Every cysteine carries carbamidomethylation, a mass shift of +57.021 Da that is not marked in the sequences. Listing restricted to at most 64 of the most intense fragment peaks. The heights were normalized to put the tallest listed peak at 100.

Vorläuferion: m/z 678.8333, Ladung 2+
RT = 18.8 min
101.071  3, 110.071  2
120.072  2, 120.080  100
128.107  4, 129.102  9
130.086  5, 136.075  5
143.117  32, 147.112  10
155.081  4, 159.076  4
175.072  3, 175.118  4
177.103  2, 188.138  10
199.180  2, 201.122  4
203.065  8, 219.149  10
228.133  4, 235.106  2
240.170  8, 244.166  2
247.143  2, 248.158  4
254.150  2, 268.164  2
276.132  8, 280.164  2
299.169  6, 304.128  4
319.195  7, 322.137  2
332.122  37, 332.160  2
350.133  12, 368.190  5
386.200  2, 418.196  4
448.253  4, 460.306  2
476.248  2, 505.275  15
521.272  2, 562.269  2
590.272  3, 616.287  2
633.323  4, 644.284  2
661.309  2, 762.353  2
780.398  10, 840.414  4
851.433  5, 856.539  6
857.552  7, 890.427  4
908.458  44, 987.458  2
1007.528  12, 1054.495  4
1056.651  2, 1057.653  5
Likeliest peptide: DSFVGAFQWATK [99%]
Molecular formula: C64H89N15O18
Monoisotopic mass: 1355.6510 Da
Protein: Elongation factor 2 (efbA, P15112)
Residues the ladder does not order: D1-S2, F7-Q8
Ions assigned: 101.071 [Q immonium]; 120.080 [F immonium]; 129.102 [y(1)-H2O]; 130.086 [y(1)-NH3]; 147.112 [y(1)]; 175.072 [a(2)]; 203.065 [b(2)]; 219.149 [FV-CO internal]; 228.133 [VGA internal]; 235.106 [SF internal]; 247.143 [FV internal]; 248.158 [y(2)]; 276.132 [FQ internal]; 319.195 [y(3)]; 322.137 [a(3)]; 332.122 [b(3)-H2O]; 350.133 [b(3)]; 505.275 [y(4)]; 780.398 [y(6)]; 851.433 [y(7)]; 908.458 [y(8)]; 1007.528 [y(9)]

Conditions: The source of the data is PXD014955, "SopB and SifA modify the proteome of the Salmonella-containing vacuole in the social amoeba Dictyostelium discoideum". The study's record names Dictyostelium discoideum and Salmonella enterica subsp. enterica serovar Typhimurium str. 14028S. Sample conditions: fraction: gel slice 3. For digestion, trypsin was used. Tandem mass spectra were obtained on Q Exactive by means of HCD fragmentation.